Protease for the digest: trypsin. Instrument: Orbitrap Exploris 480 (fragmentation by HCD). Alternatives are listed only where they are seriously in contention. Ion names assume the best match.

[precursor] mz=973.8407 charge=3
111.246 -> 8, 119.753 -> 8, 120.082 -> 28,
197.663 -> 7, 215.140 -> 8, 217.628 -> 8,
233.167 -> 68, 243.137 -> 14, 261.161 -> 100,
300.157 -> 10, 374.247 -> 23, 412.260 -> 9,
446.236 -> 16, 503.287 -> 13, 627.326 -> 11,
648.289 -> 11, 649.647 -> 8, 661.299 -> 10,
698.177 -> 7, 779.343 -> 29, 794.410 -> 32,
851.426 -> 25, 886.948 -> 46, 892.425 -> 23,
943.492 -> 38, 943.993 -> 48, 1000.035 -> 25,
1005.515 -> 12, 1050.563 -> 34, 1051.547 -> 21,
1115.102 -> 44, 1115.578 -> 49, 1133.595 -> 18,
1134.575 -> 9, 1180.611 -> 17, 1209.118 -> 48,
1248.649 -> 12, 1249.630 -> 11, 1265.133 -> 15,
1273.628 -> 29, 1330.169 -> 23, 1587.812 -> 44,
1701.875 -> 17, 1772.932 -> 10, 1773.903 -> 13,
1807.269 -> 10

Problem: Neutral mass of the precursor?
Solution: 2918.500 Da = 3 × (m/z − 1.00728).

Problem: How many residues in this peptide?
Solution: 26 residues in total.

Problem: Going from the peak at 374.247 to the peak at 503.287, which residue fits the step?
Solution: The two peaks differ by 129.040; this matches glutamate (E), residue mass 129.043.

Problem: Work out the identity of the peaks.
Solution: 120.082 [F immonium] | 215.140 [int. TL] | 233.167 [a2+] | 243.137 [int. IE] | 261.161 [b2+] | 300.157 [int. IEG] | 374.247 [b3+] | 412.260 [int. LLAN] | 446.236 [y4+] | 503.287 [b4+] | 648.289 [y6+] | 779.343 [y7+] | 794.410 [y14++] | 851.426 [y15++] | 886.948 [y16++] | 892.425 [y8+] | 943.492 [y17++] | 943.993 [y17++ isotope] | 1000.035 [y18++] | 1005.515 [y9+] | 1050.563 [y19++] | 1115.102 [y20++] | 1115.578 [y10-H2O+] | 1133.595 [y10+] | 1180.611 [y21++] | 1209.118 [y22++] | 1248.649 [y11+] | 1265.133 [y23-NH3++] | 1273.628 [y23++] | 1330.169 [y24++] | 1587.812 [y14+] | 1701.875 [y15+]

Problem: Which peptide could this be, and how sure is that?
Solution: LFIEGMETLLANPELDKLIMSDEAAR (confidence 0.99)

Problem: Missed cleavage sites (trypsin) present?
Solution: The missed-cleavage count is 1, with no cut after K17.

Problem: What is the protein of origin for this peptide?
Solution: Protein HflK (hflK, A0A4P6HPJ5, Solidesulfovibrio carbinolicus), residues 309 to 334.